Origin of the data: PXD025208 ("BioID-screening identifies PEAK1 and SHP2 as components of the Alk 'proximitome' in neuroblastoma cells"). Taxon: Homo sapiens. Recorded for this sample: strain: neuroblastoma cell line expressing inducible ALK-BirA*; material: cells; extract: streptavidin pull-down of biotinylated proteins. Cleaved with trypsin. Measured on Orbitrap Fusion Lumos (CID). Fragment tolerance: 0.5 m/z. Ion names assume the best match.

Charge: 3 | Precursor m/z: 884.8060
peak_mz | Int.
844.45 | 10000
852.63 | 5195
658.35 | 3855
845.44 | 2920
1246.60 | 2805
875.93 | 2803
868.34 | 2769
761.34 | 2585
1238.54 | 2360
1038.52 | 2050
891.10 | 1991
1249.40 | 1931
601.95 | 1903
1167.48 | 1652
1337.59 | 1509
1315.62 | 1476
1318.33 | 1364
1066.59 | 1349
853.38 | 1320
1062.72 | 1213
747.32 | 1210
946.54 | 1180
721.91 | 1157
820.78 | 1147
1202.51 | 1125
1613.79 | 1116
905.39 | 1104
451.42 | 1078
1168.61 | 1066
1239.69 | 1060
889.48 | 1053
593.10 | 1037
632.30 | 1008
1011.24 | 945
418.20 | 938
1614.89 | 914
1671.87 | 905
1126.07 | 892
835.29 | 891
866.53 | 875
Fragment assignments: 747.32 = y8; 844.45 = y9; 1038.52 = y11; 1167.48 = y12; 1238.54 = y13; 1337.59 = y14; 1011.24 = y20++; 418.20 = b1; 632.30 = b3; 761.34 = b4; 889.48 = b5; 1202.51 = b8; 1315.62 = b9; 658.35 = b9++; 1671.87 = b13; 905.39 = b14++; 946.54 = b6 or y19++; 845.44 = y9 isotope; 1168.61 = y12 isotope
Sequence: [+304.2071]-LTLEQGQQLVAEGHPGASQASAR (firm)
Modified residues: a TMTpro tag on the N-terminus; Calculated mass: 2651.3952 Da; Error: +0.4 ppm; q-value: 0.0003; Species: Homo sapiens; Neutral mass: 2651.396 Da